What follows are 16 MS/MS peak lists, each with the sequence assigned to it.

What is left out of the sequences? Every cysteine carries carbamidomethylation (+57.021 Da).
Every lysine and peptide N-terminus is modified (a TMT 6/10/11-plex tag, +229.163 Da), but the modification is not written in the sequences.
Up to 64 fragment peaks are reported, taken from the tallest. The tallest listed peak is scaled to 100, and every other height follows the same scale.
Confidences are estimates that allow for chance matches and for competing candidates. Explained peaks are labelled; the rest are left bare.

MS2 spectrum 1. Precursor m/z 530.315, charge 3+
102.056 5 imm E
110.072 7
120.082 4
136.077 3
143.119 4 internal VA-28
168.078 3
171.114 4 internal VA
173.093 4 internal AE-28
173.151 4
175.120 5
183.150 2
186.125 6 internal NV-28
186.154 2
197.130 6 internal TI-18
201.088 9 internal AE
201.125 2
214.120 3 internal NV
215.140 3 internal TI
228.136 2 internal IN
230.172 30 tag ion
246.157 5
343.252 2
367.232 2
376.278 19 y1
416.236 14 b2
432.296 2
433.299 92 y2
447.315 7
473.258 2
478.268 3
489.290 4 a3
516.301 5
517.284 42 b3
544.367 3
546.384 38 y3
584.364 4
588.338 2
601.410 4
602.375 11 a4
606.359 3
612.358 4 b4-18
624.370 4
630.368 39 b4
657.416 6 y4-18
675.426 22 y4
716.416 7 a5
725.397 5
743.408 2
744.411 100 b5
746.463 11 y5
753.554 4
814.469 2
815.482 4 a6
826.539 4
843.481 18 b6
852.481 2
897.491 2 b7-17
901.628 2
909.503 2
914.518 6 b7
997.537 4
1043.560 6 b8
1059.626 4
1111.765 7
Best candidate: ADTINVAELGK (confident, 99%)
Monoisotopic mass: 1587.9238 Da
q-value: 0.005
From protein: ABC-type transporter, periplasmic component: FeTfamily (H16_A0759, Q0KDL4)
Location: 320-330
Measured neutral mass: 1587.923 Da

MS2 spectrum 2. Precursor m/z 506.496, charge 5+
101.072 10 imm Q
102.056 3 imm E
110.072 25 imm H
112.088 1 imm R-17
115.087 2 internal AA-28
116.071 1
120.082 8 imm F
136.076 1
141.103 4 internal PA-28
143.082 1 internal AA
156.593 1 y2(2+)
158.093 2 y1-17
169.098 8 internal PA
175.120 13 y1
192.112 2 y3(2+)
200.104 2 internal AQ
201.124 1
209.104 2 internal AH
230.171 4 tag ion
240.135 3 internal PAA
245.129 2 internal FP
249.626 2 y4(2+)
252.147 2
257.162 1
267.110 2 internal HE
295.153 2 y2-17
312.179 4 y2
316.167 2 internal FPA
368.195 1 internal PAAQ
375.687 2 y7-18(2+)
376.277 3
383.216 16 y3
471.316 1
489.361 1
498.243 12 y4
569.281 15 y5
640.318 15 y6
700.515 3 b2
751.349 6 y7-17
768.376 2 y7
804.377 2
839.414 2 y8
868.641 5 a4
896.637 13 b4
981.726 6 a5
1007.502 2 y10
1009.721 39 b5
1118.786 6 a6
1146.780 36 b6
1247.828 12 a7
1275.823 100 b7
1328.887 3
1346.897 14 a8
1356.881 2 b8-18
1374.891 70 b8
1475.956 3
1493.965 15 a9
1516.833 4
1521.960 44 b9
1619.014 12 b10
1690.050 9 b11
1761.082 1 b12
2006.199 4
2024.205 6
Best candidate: IKPVIHEVFPAAQAADAHR (confident, 99%)
Monoisotopic mass: 2527.4429 Da
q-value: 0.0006
From protein: NAD(P)H-quinone oxidoreductase (H16_A1046, Q0KCT3)
Location: 301-319
Measured neutral mass: 2527.444 Da

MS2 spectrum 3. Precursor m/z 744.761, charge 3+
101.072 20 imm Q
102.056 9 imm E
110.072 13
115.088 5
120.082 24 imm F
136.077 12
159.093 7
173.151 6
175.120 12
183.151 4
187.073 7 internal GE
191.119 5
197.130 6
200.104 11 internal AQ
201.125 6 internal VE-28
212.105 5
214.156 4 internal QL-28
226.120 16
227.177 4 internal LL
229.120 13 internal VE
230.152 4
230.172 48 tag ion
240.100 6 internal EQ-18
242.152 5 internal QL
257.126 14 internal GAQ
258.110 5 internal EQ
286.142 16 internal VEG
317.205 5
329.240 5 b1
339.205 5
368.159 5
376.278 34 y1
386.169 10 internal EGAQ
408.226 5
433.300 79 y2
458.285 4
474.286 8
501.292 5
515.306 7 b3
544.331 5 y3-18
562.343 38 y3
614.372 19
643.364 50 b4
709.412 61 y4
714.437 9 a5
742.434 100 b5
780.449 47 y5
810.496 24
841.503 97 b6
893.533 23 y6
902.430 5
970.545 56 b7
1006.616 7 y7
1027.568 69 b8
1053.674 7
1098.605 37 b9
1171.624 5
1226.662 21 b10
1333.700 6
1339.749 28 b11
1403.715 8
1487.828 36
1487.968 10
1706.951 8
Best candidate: VGEQVVEGAQLLAFEGK (confident, 99%)
Monoisotopic mass: 2231.2567 Da
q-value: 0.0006
From protein: Acetyl/propionyl/methylcrotonyl-CoA carboxylase subunit alpha (accC1, Q0KF85)
Location: 656-672
Measured neutral mass: 2231.261 Da

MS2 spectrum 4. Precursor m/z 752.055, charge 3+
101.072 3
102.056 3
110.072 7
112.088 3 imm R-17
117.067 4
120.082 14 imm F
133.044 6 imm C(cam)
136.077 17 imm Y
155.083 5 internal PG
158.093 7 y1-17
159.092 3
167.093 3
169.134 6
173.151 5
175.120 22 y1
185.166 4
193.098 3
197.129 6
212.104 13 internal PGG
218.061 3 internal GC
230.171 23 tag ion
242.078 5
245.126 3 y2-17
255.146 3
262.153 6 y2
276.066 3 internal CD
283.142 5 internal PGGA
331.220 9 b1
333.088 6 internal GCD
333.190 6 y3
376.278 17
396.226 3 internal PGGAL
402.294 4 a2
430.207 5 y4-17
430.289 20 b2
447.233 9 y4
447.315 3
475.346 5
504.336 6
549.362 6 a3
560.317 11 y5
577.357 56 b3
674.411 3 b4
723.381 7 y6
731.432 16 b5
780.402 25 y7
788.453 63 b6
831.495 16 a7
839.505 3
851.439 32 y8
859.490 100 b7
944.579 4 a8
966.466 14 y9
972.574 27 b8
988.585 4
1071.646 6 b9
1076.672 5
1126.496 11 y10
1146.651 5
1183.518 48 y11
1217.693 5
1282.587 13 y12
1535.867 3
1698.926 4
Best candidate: TVFPGGALVGCDAGYLNASR (confident, 99%)
Monoisotopic mass: 2253.1415 Da
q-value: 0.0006
From protein: Electron transfer flavoprotein-ubiquinone oxidoreductase (fixC, Q0KC07)
Location: 325-344
Measured neutral mass: 2253.143 Da

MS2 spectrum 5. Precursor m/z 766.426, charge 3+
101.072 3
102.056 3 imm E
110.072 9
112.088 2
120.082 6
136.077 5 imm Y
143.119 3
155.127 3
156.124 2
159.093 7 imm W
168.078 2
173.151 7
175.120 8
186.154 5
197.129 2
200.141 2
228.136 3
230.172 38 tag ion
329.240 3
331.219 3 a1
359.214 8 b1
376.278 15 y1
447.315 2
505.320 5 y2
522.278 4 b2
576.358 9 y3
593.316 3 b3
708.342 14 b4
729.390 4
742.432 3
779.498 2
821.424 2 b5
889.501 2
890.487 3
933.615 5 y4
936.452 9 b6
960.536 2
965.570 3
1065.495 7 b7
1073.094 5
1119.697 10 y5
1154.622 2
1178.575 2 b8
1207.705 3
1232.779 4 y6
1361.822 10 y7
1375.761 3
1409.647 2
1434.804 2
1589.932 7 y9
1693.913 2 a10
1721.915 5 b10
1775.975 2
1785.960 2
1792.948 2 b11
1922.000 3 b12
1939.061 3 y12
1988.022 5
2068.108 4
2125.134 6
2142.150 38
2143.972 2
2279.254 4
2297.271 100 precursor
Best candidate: EYADLDEIWKAEK (confident, 99%)
Monoisotopic mass: 2296.2559 Da
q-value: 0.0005
From protein: Chaperone protein ClpB (clpB1, Q0K9H5)
Location: 453-465
Measured neutral mass: 2296.256 Da

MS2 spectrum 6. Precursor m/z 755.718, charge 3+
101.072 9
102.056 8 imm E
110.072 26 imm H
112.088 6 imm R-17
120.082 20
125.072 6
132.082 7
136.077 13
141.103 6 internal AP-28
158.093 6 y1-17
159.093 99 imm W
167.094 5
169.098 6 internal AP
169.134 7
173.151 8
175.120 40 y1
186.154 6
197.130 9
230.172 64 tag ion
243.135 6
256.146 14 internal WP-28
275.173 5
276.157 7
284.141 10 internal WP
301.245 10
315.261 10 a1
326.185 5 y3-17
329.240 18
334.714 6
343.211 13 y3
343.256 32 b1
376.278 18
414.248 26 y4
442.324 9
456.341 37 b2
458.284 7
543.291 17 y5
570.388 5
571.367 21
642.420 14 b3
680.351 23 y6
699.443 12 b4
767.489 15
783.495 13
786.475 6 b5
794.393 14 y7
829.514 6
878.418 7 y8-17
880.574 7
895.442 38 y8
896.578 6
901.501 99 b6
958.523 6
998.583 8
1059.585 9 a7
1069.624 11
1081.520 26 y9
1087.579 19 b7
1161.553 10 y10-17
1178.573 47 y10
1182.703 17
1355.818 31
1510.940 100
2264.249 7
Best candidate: LLWGSDWPWTNHEAPAR (confident, 99%)
Monoisotopic mass: 2264.1330 Da
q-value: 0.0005
From protein: Hydrolase (H16_B0515, Q0K3W2)
Location: 223-239
Measured neutral mass: 2264.132 Da

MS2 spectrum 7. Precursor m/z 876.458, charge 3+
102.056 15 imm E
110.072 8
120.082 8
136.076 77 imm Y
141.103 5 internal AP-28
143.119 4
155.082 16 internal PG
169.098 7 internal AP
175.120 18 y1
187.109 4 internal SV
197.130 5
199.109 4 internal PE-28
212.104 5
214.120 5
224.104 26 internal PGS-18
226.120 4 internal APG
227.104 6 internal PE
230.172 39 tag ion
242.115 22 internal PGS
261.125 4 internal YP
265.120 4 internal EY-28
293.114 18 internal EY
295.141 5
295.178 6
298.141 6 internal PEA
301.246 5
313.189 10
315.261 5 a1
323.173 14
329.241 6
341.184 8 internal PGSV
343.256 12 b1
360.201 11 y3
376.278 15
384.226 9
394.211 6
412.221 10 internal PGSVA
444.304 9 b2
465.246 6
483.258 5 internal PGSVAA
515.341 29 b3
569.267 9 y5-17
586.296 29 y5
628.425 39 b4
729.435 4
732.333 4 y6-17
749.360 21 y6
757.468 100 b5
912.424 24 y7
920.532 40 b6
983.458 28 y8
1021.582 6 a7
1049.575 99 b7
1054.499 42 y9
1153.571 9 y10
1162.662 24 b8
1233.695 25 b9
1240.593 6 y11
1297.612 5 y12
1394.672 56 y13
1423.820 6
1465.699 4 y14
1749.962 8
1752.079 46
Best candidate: ITAIEYEIAPGSVAAYYPEANR (confident, 99%)
Monoisotopic mass: 2626.3482 Da
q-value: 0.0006
From protein: FdhF/YdeP family oxidoreductase (cbbB, Q0K1F2)
Location: 707-728
Measured neutral mass: 2626.352 Da

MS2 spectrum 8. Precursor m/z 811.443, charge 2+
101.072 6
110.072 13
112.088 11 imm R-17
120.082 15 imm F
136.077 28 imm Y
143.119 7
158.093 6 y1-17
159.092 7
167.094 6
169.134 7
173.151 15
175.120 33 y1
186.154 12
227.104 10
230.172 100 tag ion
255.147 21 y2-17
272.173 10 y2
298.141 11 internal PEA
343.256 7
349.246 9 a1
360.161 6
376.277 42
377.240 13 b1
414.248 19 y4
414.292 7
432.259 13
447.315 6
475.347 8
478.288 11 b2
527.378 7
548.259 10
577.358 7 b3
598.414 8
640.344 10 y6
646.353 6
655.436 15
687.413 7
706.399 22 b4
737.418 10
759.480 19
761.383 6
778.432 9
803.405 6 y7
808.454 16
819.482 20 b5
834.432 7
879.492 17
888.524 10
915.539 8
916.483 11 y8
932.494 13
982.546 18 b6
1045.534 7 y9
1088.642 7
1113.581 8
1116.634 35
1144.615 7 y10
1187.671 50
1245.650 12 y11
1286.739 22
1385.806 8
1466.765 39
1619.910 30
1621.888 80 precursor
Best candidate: FTVELYPEAAPR (confident, 99%)
Monoisotopic mass: 1620.8714 Da
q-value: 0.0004
From protein: Peptidyl-prolyl cis-trans isomerase (ppiA, Q0KCB1)
Location: 42-53
Measured neutral mass: 1620.871 Da

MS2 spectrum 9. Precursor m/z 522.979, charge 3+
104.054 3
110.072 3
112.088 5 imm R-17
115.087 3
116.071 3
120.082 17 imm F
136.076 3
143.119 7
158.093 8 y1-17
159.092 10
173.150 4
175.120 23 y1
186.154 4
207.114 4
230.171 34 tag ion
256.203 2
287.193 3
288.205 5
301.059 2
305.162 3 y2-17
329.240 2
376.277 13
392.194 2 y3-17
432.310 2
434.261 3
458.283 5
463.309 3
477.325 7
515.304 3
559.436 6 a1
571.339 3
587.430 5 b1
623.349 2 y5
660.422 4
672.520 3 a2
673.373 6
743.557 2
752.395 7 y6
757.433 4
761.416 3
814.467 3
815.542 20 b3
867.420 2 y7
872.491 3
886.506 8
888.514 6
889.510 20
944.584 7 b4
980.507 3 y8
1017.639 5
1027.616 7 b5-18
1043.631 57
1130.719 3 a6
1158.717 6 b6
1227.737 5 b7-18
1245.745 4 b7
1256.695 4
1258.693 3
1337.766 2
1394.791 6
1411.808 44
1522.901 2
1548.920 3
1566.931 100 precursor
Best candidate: KLDETISFR (confident, 99%)
Monoisotopic mass: 1565.9183 Da
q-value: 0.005
From protein: Succinate dehydrogenase iron-sulfur subunit (sdhB, Q0K8G0)
Location: 43-51
Measured neutral mass: 1565.915 Da

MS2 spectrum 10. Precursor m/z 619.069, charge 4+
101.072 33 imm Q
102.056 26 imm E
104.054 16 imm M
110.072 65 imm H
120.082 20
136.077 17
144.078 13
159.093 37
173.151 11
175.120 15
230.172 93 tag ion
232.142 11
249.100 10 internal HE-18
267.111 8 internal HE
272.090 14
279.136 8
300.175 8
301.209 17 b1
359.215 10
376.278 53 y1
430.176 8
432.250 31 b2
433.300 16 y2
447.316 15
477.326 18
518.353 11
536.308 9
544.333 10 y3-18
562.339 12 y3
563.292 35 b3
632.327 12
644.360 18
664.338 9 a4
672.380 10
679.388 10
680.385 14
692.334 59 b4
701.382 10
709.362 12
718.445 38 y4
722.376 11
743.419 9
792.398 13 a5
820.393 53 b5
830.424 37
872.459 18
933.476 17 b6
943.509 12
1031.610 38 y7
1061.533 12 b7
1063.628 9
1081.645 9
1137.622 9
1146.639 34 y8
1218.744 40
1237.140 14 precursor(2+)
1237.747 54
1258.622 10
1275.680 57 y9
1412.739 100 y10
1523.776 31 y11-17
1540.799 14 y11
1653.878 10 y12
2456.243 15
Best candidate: AMMEQLQHEDVVDREGK (confident, 99%)
Monoisotopic mass: 2472.2507 Da
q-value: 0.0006
From protein: DNA-directed RNA polymerase subunit beta' (rpoC, Q0K607)
Location: 702-718
Measured neutral mass: 2472.247 Da

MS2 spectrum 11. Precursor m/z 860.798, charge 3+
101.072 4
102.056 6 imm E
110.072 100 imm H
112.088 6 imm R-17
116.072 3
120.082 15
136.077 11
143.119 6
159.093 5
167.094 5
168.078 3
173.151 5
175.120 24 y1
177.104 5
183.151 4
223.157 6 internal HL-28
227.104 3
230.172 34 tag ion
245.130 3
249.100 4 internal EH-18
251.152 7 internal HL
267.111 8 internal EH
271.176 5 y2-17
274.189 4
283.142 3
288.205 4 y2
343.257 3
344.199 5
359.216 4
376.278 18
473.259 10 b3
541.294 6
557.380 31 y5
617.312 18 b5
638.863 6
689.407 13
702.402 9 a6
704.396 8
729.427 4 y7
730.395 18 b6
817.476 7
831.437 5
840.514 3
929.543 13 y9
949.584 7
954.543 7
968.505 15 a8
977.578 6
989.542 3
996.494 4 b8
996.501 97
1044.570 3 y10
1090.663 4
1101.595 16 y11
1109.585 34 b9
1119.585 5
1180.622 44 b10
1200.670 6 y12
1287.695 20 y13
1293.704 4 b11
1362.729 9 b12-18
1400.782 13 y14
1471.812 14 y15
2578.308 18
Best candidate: GADSGIEHLALSVGDVTGDGVLIR (confident, 99%)
Monoisotopic mass: 2579.3758 Da
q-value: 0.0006
From protein: GTP cyclohydrolase-2 (ribA, Q0K0W1)
Location: 28-51
Measured neutral mass: 2579.372 Da

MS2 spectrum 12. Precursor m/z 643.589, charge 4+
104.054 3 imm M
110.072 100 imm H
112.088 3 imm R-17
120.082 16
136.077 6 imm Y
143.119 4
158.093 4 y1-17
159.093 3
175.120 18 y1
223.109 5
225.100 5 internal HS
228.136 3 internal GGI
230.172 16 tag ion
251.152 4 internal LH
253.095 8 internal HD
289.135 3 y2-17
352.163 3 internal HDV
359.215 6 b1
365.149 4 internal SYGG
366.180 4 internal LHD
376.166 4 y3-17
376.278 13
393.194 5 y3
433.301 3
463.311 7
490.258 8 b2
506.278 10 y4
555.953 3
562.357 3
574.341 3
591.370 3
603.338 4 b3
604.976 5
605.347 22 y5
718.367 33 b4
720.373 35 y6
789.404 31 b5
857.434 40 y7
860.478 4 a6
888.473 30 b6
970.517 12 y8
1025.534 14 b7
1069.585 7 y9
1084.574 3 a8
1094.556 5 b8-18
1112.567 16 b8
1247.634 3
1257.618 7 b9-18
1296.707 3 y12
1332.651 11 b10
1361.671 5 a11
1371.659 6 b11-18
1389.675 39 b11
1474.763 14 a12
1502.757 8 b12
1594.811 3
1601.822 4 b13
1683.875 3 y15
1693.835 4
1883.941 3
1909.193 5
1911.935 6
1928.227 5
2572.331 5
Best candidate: EMIDAVHSYGGIVLHDVISMR (confident, 99%)
Monoisotopic mass: 2570.3188 Da
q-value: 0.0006
From protein: Nitronate monooxygenase (nppD, Q0KEX7)
Location: 119-139
Measured neutral mass: 2570.327 Da

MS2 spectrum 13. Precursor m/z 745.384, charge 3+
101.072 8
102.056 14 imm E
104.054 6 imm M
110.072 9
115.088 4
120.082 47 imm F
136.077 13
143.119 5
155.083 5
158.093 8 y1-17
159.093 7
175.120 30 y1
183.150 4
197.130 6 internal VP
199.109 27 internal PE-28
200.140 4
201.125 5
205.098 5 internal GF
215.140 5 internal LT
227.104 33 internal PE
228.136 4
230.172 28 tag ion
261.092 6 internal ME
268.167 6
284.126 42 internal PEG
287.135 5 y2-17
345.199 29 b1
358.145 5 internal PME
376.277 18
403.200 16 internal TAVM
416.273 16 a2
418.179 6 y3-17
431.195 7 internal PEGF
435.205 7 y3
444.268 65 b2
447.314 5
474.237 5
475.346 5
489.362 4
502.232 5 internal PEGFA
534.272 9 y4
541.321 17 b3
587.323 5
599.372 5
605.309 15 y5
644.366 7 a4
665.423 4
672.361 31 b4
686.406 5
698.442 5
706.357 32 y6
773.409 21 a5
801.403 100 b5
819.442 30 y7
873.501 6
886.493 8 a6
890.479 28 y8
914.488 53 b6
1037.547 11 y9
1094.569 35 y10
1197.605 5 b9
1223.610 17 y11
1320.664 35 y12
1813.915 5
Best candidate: DVPMELPEGFALTAVMER (confident, 99%)
Monoisotopic mass: 2233.1326 Da
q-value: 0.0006
From protein: Porphobilinogen deaminase (hemC, Q0K7M5)
Location: 99-116
Measured neutral mass: 2233.130 Da

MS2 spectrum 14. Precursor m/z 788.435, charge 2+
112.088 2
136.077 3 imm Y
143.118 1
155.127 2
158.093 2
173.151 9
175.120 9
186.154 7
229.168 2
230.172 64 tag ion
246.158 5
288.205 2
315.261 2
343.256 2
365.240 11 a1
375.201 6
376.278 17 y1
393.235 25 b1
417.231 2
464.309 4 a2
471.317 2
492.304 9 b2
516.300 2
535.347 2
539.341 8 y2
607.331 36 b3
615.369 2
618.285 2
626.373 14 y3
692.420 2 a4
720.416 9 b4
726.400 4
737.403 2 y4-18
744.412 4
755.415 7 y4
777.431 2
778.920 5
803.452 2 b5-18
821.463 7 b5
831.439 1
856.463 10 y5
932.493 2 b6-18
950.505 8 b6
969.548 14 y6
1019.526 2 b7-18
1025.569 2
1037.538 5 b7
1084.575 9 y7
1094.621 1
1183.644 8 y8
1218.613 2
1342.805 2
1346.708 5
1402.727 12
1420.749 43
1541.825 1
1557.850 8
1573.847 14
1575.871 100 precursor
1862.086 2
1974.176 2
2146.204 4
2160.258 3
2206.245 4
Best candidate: YVDLTESYK (confident, 99%)
Monoisotopic mass: 1574.8598 Da
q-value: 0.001
From protein: CTP synthase (pyrG, Q0KCE5)
Location: 302-310
Measured neutral mass: 1574.855 Da

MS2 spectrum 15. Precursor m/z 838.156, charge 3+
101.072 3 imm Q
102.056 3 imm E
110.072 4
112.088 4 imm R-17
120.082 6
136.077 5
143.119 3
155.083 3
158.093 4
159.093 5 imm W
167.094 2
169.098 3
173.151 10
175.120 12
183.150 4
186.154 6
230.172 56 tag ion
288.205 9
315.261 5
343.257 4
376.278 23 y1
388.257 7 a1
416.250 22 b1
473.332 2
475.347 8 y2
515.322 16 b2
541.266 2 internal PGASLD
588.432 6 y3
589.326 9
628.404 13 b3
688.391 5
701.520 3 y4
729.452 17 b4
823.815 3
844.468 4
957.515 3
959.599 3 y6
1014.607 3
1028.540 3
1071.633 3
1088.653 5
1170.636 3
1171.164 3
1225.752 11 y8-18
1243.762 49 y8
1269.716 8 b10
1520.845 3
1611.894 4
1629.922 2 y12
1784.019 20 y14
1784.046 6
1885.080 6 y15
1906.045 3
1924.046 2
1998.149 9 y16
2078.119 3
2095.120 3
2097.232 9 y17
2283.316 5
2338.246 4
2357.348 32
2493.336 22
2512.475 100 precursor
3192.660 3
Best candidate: WVLTPGASLDQREEILVK (confident, 99%)
Monoisotopic mass: 2511.4467 Da
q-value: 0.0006
From protein: Transcriptional regulator (H16_B0222, Q0K4Q1)
Location: 90-107
Measured neutral mass: 2511.446 Da

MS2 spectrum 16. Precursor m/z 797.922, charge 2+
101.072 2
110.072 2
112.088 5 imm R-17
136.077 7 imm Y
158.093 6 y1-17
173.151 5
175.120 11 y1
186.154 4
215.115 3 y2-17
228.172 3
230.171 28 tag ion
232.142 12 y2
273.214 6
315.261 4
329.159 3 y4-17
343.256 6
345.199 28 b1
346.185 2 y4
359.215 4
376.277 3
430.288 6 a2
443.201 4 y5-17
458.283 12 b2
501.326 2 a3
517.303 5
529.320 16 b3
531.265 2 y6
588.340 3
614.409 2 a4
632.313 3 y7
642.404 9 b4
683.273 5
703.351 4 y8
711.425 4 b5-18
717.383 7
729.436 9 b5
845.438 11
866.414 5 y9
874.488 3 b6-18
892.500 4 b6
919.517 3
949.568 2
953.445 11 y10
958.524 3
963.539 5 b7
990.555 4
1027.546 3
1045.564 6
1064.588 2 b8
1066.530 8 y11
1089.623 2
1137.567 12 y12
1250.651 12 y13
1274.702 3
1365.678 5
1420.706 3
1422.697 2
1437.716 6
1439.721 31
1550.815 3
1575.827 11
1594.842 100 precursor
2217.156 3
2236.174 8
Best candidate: DIALSYATANGGGR (confident, 99%)
Monoisotopic mass: 1593.8314 Da
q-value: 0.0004
From protein: Ketol-acid reductoisomerase (NADP(+)) (ilvC, Q0KCU2)
Location: 162-175
Measured neutral mass: 1593.829 Da

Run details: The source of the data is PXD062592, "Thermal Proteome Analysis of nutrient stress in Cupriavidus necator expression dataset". Sampled organism(s): Cupriavidus necator H16. The digestion used trypsin. Acquired on Q Exactive. Where isotope peaks gave a fragment's charge, it was converted to its singly charged m/z.